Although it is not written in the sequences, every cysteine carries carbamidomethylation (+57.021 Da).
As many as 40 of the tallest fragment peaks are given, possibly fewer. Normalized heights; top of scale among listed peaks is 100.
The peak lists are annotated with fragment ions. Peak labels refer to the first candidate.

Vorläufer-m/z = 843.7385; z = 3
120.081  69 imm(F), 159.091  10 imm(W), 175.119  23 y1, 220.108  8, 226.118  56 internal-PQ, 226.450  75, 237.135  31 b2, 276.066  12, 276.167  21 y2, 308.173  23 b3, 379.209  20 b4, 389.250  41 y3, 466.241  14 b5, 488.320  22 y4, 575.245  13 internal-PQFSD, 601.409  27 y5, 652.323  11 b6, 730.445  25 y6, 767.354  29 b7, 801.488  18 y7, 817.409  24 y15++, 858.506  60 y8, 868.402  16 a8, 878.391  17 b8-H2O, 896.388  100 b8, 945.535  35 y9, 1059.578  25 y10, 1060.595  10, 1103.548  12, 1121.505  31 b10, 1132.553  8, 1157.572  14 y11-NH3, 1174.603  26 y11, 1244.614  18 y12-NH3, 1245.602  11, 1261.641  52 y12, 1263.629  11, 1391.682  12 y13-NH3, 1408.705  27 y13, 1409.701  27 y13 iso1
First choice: VHAASWDEPQFSDNSGAELVITR [99%]
Modified residues: none; Chemical formula: C110H165N31O38; Matched intensity: 87%; Bonds covered: 20 of 22; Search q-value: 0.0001; Order not fixed by the main ion series: V1-H2, P9-Q10

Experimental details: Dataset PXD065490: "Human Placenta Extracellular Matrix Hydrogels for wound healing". Origin (species): Homo sapiens. The sample: material: decellularized placental extracellular matrix. The proteins were cleaved with trypsin. The peptides were measured on Orbitrap Exploris 480.